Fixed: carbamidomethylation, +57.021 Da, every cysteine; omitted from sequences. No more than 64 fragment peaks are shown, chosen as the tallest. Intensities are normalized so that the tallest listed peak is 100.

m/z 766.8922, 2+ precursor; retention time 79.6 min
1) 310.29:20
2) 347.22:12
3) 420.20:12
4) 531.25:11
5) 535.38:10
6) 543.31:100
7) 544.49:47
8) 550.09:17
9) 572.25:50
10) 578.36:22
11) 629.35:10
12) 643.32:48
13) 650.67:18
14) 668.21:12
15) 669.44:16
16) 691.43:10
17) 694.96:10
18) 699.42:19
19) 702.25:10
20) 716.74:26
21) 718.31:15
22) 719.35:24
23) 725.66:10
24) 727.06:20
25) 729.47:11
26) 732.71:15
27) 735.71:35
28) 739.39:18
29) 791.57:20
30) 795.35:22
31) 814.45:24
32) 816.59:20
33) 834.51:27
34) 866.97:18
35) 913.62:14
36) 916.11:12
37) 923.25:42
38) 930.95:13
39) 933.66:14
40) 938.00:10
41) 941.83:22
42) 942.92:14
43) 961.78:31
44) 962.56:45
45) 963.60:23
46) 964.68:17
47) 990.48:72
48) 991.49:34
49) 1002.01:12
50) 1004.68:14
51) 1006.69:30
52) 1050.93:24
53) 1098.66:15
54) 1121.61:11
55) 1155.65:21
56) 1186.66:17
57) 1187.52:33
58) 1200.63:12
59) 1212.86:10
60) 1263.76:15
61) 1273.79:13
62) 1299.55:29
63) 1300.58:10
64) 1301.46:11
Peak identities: 347.22: y3 | 543.31: y5 | 699.42: y7 | 814.45: y8 | 961.78: y9 | 1098.66: y10 | 1155.65: y11 | 578.36: y11(2+) | 643.32: y12(2+) | 572.25: b5 | 719.35: b6 | 834.51: b7 | 990.48: b9 | 1186.66: b11 | 1299.55: b12 | 691.43: a6 | 544.49: y5 isotope | 991.49: b9 isotope | 1300.58: b12 isotope
Candidate peptides:
- TFEGHFDGVPVISK, 99%
Modifications: none | Elemental formula: C71H105N17O21 | Intensity explained: 44% | Source protein: Inter-alpha-trypsin inhibitor heavy chain H2 (ITIH2, P19823) | Protein positions: 229-242 | Measured neutral mass: 1531.770 Da | Termini: one end was not made by the enzyme | Order taken from the database: T1-F2, G8-V9, P10-V11, S13-K14

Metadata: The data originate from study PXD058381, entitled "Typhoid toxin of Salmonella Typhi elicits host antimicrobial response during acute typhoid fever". The material is from Homo sapiens. Conditions of this sample: material: blood plasma, immunodepleted of 14 abundant proteins. The proteins underwent trypsin digestion. Acquisition details: instrument LTQ Orbitrap Elite, fragmentation CID. Low-resolution MS/MS; allow 0.5 m/z on fragment masses.